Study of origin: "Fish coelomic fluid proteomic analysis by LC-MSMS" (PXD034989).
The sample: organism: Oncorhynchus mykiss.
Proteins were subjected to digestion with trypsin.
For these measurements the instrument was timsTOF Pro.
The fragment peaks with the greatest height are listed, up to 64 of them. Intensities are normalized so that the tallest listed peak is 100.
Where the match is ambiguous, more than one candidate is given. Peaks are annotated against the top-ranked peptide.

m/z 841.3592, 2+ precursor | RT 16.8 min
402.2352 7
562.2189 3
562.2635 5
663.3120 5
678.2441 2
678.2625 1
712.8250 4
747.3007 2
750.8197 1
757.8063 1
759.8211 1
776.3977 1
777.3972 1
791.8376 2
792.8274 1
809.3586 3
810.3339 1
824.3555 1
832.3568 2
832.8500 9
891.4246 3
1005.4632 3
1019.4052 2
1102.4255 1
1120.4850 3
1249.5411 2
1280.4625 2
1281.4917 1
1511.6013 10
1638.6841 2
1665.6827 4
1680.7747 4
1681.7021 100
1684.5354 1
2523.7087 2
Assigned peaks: 402.2352: y(4), 562.2635: y(5), 663.3120: y(6), 776.3977: y(7), 891.4246: y(8), 1005.4632: y(9), 1120.4850: y(10), 1249.5411: y(11), 1511.6013: y(13), 562.2189: b(5), 1019.4052: b(9), 1280.4625: b(11), 747.3007: y(13)-H2O 2+, 1102.4255: b(10)-H2O, 809.3586: p-CH4SO 2+, 832.3568: p-H2O 2+, 832.8500: p-NH3 2+, 1681.7021: p
Rank 1: VADM[+15.9949]EDNDLTC[+57.0215]PSAK, almost certain, 99%
Elemental formula: C66H108N18O29S2; Calculated monoisotopic mass: 1680.6971 Da; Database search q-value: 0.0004; Precursor neutral mass: 1680.704 Da; Residues the ladder does not order: V1-A2, D3-M4, P12-K15